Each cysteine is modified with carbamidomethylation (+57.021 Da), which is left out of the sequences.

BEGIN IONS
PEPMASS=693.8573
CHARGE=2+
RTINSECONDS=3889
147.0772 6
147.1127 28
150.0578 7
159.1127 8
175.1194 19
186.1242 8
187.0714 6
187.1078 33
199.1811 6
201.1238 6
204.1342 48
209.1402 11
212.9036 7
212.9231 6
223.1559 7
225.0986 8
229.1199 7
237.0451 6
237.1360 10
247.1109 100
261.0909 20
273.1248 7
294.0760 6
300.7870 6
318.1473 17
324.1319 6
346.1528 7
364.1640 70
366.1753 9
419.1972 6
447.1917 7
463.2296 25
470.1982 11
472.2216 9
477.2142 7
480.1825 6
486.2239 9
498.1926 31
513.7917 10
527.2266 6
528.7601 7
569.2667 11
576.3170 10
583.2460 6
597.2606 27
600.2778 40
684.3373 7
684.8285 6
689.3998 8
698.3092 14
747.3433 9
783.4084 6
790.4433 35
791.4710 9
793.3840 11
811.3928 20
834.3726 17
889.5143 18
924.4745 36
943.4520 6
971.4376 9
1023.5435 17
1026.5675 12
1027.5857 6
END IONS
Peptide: SSGEHVTLLVCGK
Confidence in the match: high, 99%
Modified residues: only the fixed ones; Elemental formula: C58H99N17O20S; Calculated mass: 1385.6973 Da; Share of listed intensity explained: 57%; Bonds covered: 9 of 12; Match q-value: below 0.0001; From protein: Na(+)/H(+) exchange regulatory cofactor NHE-RF3 (Pdzk1, Q9JJ40); Residues: 445-457
Fragment assignments: 147.11 = y1; 204.13 = y2; 364.16 = y3; 463.23 = y4; 576.32 = y5; 689.40 = y6; 790.44 = y7; 889.51 = y8; 1026.57 = y9; 513.79 = y9++; 498.19 = b5; 597.26 = b6; 698.31 = b7; 811.39 = b8; 924.47 = b9; 1023.54 = b10; 186.12 = y2-H2O; 187.11 = y2-NH3; 346.15 = y3-H2O; 480.18 = b5-H2O; 793.38 = b8-H2O; 147.08 = a2; 470.20 = a5; 569.27 = a6; 187.07 = int(GE); 201.12 = int(VT); 209.14 = int(HV-CO); 237.14 = int(HV); 324.13 = int(GEH); 366.18 = int(EHV)

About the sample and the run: The biological material was derived from Rattus norvegicus. Conditions of this sample: strain: Sprague-Dawley; material: liver; treatment: disulfiram; dose: 100 mg/kg body weight; medium: standard diet; time: 12 weeks. Digestion was done with trypsin. Measured on Q Exactive (HCD).